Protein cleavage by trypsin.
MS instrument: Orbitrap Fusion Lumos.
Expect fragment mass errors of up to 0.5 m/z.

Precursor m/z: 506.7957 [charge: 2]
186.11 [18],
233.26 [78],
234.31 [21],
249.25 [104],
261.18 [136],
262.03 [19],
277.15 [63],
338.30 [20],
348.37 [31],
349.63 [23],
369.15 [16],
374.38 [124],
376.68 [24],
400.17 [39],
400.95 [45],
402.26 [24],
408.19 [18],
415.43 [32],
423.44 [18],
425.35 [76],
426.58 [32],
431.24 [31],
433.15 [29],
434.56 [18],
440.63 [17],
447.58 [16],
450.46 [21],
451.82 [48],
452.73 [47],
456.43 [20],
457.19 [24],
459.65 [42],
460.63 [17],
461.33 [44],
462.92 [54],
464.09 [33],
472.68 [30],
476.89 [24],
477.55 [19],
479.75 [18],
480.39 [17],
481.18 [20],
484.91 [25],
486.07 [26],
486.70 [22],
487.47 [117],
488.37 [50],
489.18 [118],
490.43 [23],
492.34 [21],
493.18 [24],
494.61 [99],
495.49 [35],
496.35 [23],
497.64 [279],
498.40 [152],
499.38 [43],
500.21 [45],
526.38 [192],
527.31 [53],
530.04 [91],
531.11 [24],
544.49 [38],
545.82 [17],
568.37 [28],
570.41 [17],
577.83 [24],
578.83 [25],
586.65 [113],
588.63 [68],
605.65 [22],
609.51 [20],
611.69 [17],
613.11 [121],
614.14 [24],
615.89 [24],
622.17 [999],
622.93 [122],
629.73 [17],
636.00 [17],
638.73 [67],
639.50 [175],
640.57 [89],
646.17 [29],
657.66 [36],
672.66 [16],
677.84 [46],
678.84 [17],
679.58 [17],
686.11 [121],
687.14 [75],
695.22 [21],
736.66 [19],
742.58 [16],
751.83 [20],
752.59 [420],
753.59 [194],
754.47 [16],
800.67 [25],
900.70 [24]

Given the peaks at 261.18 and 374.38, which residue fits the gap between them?
Subtraction gives 113.20, which matches the residue mass of leucine or isoleucine (L/I) (113.08).

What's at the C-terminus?
R, that is, arginine.

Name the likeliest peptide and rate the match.
  LFLLTSYR (0.99)

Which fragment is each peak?
a_2 (233.26), b_2 (261.18), y_2 (338.30), b_3 (374.38), y_3 (425.35), b_4 (487.47), b_4 iso1 (488.37), y_4 (526.38), y_4 iso1 (527.31), b_5 (588.63), y_5 (639.50), y_5 iso1 (640.57), y_6 (752.59), y_6 iso1 (753.59)

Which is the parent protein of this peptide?
SET domain-containing protein (SELMODRAFT_77390, D8QSL4), residues 31 to 38 (other genes whose proteins hold it: 1).